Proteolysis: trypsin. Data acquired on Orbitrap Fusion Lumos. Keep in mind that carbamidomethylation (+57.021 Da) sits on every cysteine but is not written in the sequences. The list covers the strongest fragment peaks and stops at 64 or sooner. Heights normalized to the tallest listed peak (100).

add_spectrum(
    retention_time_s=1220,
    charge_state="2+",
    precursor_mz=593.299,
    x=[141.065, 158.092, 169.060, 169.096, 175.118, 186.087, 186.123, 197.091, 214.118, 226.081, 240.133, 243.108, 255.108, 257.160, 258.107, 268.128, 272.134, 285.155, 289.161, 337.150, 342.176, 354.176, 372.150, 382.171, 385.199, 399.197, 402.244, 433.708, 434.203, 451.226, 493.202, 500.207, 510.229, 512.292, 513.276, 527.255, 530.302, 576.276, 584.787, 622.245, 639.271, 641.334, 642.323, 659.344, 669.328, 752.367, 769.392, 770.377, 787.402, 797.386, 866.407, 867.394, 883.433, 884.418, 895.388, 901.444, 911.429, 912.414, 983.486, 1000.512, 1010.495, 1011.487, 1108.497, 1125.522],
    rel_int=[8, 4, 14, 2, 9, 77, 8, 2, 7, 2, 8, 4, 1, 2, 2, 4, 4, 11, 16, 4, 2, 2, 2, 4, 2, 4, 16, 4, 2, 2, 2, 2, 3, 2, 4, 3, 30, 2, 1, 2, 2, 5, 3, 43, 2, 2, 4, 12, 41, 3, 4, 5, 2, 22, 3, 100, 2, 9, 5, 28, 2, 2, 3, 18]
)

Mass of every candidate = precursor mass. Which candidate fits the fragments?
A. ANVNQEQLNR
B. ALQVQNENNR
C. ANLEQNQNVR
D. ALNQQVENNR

Answer: A
Matched fragment ions of the b and y series: 14 for A, 3 for B, 5 for C and 3 for D.

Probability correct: 0.99
Fragment ions: a2 158.09; b2-NH3 169.06; y1 175.12; b2 186.09; int. NV-CO 186.12; int. NV 214.12; int. NQ 243.11; a3 257.16; int. QE 258.11; b3-NH3 268.13; y2-NH3 272.13; b3 285.16; y2 289.16; int. VNQ 342.18; int. NQE 372.15; b4-NH3 382.17; y6-H2O^2 385.20; b4 399.20; y3 402.24; y7^2 451.23; int. NQEQ 500.21; b5-NH3 510.23; y4-H2O 512.29; y4-NH3 513.28; b5 527.26; y4 530.30; precursor-NH3^2 584.79; b6-NH3 639.27; y5-H2O 641.33; y5-NH3 642.32; y5 659.34; y6-H2O 769.39; y6-NH3 770.38; y6 787.40; y7-H2O 883.43; y7-NH3 884.42; y7 901.44; y8-NH3 983.49; y8 1000.51; b9 1011.49